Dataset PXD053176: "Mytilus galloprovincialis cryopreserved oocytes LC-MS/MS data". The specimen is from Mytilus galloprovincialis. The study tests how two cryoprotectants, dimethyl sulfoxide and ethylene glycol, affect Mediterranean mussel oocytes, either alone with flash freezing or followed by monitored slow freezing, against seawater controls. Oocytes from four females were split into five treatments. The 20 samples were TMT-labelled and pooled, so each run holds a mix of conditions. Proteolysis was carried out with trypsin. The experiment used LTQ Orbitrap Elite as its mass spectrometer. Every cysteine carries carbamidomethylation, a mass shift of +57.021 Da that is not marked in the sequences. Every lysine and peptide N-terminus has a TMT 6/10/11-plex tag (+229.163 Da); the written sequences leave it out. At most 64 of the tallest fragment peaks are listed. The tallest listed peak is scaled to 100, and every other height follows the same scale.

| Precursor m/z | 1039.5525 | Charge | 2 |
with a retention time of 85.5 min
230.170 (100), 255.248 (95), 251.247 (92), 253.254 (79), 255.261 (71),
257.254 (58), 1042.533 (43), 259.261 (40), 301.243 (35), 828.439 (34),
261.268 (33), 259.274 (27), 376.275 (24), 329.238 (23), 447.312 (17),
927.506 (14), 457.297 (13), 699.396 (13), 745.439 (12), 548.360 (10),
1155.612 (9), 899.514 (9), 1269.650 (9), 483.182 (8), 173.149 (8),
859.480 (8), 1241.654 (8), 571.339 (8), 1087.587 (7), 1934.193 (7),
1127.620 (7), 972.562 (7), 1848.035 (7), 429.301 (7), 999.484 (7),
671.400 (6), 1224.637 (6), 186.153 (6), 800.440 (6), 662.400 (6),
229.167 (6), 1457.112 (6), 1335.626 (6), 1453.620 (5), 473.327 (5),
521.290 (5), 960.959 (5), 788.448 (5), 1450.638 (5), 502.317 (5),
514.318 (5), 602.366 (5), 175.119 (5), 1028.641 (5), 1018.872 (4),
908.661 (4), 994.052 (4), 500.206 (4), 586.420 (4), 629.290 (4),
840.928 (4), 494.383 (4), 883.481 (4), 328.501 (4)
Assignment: VQGGQEVDINM(ox)NTAK
Est. probability: 0.99
Mods: oxidation on M11; Molecular formula: C81[13C]8H150N22[15N]2O30S; Calculated mass: 2077.0879 Da; Precursor error: +1.2 ppm; Protein: Hemicentin (MGAL_10B047027, A0A8B6FU41); Stretches of unproven order: none
Annotation: 230.17 (intact tag), 301.24 (a1), 329.24 (b1), 376.28 (y1), 429.30 (a2), 447.31 (y2), 457.30 (b2), 514.32 (b3), 548.36 (y3), 571.34 (b4), 662.40 (y4), 671.40 (a5), 699.40 (b5), 745.44 (y5-CH4SO), 800.44 (a6), 828.44 (b6), 859.48 (y6-CH4SO), 899.51 (a7), 927.51 (b7), 972.56 (y7-CH4SO), 1042.53 (b8), 1087.59 (y8-CH4SO), 1127.62 (a9), 1155.61 (b9), 1269.65 (b10)